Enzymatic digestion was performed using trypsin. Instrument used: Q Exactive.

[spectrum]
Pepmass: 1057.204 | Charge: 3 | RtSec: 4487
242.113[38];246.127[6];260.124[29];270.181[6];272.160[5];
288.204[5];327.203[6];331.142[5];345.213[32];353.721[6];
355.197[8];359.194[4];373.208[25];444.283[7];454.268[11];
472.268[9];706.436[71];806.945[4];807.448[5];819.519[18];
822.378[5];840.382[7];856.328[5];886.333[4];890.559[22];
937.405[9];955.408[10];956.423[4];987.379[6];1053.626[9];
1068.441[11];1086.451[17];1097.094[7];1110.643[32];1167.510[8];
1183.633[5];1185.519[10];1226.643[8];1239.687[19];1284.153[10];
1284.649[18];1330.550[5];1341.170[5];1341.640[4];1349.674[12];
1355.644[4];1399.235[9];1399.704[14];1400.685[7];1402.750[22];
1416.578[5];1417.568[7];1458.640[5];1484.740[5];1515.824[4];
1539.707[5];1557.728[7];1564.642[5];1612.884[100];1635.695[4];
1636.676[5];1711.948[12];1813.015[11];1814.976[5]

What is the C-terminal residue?
It is arginine (R).

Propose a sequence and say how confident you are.
TTGIVMDSGDGVSHTVPIYEGYALPHAILR
Assignment confidence: near certain, 99%

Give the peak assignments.
  242.113 b3-18
  260.124 b3
  270.181 internal GIV
  272.160 internal TGI
  288.204 y2
  345.213 y6-17^2+
  353.721 y6^2+
  355.197 b4-18
  373.208 b4
  454.268 b5-18
  706.436 y6
  806.945 y14^2+
  807.448 y14^2+ iso1
  819.519 y7
  890.559 y8
  1053.626 y9
  1097.094 y20^2+
  1110.643 y10
  1226.643 y23^2+
  1239.687 y11
  1284.153 y24^2+
  1284.649 y24^2+ iso1
  1341.170 y25-17^2+
  1349.674 y25^2+
  1402.750 y12
  1458.640 b15
  1515.824 y13
  1539.707 b16-18
  1557.728 b16
  1612.884 y14
  1711.948 y15
  1813.015 y16

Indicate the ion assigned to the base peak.
m/z 1612.884, ion y14, the last 14 residues (PIYEGYALPHAILR), charge 1+.

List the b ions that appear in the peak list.
b3, b4, b15 and b16.

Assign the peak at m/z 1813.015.
m/z 1813.015 represents y16, namely the last 16 residues (TVPIYEGYALPHAILR), charge 1+.